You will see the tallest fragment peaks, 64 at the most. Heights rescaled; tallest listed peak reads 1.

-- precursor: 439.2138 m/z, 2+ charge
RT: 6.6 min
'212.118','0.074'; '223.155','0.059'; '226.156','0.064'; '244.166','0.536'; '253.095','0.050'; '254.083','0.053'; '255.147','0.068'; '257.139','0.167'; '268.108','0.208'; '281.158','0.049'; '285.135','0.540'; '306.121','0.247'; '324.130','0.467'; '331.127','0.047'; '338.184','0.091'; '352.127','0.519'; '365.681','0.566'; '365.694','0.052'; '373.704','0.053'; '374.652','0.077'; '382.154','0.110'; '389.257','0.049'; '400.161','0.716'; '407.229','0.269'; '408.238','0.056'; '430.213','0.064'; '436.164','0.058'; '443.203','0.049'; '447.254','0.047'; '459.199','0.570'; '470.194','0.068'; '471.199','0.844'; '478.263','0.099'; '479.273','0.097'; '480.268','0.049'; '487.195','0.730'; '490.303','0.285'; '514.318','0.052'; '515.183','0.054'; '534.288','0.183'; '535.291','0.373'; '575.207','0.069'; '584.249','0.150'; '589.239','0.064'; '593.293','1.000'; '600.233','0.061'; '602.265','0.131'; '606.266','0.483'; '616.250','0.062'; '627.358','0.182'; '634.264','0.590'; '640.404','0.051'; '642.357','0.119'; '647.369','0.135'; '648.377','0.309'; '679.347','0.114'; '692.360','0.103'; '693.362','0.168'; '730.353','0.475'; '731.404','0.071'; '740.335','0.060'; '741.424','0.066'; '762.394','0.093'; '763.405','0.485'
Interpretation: FHDSFPK [confident, 98%]
PTMs: none
Molecular formula: C42H56N10O11
Precursor mass error: +0.1 ppm
Intensity explained: 49%
Backbone bonds with an ion: 5 of 6
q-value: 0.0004
Observed mass: 876.413 Da
Ions assigned: y2-H2O = 226.156; y2 = 244.166; internal HD = 253.095; a2 = 257.139; b2 = 285.135; y6^2 = 365.681; b3-H2O = 382.154; b3 = 400.161; precursor-H2O^2 = 430.213; a4 = 459.199; y4 = 478.263; b4 = 487.195; y5 = 593.293; a5 = 606.266; b5-H2O = 616.250; b5 = 634.264; y6 = 730.353

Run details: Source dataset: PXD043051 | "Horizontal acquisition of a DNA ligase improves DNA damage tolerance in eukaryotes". The specimen is from Adineta vaga. Conditions of this sample: material: whole animal soluble protein extract. The digest was prepared with trypsin. Instrument for these spectra: timsTOF Pro.